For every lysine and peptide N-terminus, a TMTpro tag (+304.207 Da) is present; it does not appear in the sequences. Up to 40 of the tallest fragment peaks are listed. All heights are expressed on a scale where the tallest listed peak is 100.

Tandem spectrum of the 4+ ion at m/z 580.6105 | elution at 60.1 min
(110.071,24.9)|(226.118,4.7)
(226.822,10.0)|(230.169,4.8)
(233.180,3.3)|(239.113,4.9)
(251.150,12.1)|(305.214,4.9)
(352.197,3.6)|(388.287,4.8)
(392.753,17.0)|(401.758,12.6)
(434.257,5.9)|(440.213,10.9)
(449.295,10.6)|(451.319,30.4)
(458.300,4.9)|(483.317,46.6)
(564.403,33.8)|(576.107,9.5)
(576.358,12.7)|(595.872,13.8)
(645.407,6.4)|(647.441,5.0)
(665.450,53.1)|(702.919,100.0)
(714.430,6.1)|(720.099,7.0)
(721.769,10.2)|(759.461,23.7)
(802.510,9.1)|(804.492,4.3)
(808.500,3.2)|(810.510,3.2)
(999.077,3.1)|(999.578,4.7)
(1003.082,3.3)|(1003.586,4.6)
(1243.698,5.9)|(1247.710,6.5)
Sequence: EVKPQVDIHTLK [99%]
Mods: only the fixed ones; Chemical formula: C87[13C]21H182N20[15N]6O28; Bonds covered: 9 of 11; Protein match: Adenosylhomocysteinase (ahcY, Q6MNC0); Residues: 347-358; Order taken from the database: V2-K3, P4-Q5
Peak assignments:
(110.071,24.9) <imm. H>|(226.118,4.7) <int. PQ>
(226.822,10.0) <n/a>|(230.169,4.8) <n/a>
(233.180,3.3) <n/a>|(239.113,4.9) <int. HT>
(251.150,12.1) <int. IH>|(305.214,4.9) <cleaved tag>
(352.197,3.6) <int. IHT>|(388.287,4.8) <n/a>
(392.753,17.0) <y4-H2O^2>|(401.758,12.6) <y4^2>
(434.257,5.9) <b1>|(440.213,10.9) <int. PQVD>
(449.295,10.6) <y5-H2O^2>|(451.319,30.4) <y1>
(458.300,4.9) <y5^2>|(483.317,46.6) <b3^2>
(564.403,33.8) <y2>|(576.107,9.5) <precursor-H2O^4>
(576.358,12.7) <precursor-NH3^4>|(595.872,13.8) <b5^2>
(645.407,6.4) <b6^2>|(647.441,5.0) <y3-H2O>
(665.450,53.1) <y3>|(702.919,100.0) <b7^2>
(714.430,6.1) <n/a>|(720.099,7.0) <n/a>
(721.769,10.2) <n/a>|(759.461,23.7) <b8^2>
(802.510,9.1) <y4>|(804.492,4.3) <n/a>
(808.500,3.2) <n/a>|(810.510,3.2) <n/a>
(999.077,3.1) <n/a>|(999.578,4.7) <n/a>
(1003.082,3.3) <n/a>|(1003.586,4.6) <n/a>
(1243.698,5.9) <n/a>|(1247.710,6.5) <n/a>

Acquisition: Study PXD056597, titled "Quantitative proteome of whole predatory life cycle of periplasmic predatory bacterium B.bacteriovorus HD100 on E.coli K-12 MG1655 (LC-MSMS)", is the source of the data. Taxon: Bdellovibrio bacteriovorus HD100. Recorded for this sample: strain: HD100 and K-12 MG1655; material: cell pellet; genotype: wild type; medium: Ca/HEPES buffer. The peptides result from digestion with trypsin. MS/MS acquired on Orbitrap Fusion Lumos.